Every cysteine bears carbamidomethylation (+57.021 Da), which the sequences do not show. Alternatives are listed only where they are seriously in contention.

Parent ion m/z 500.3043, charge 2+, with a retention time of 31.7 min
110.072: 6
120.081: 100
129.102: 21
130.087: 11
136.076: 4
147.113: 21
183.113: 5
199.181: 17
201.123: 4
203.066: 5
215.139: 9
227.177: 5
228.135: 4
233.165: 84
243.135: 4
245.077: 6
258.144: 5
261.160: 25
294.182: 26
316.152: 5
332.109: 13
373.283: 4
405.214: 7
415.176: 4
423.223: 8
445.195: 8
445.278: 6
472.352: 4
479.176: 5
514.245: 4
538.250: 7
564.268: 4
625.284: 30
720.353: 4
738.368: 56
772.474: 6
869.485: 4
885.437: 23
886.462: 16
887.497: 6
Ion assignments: 129.10 y1-H2O; 130.09 y1-NH3; 147.11 y1; 228.14 b2; 373.28 y3; 472.35 y4; 772.47 y6; 869.49 y7-NH3
Assignment: INNWVLIK - probable, 90%
Modifications: none | Matched intensity: 13% | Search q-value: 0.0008 | Neutral mass: 998.594 Da
Likely interfering peptide: LFLSDEFK [z=2] - 261.16 b2; 294.18 y2; 423.22 y3; 538.25 y4; 625.28 y5; 738.37 y6; 885.44 y7

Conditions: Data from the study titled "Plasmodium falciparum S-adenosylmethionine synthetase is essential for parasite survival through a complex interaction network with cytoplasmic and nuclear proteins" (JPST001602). Conditions of this sample: organism: Plasmodium falciparum; strain: NF54; extract: streptavidin pull-down of biotinylated proteins; method: nanoLC-MS/MS Orbitrap Exploris 480 DDA positive mode. Cleaved with trypsin. The technique used to fragment the peptides was HCD.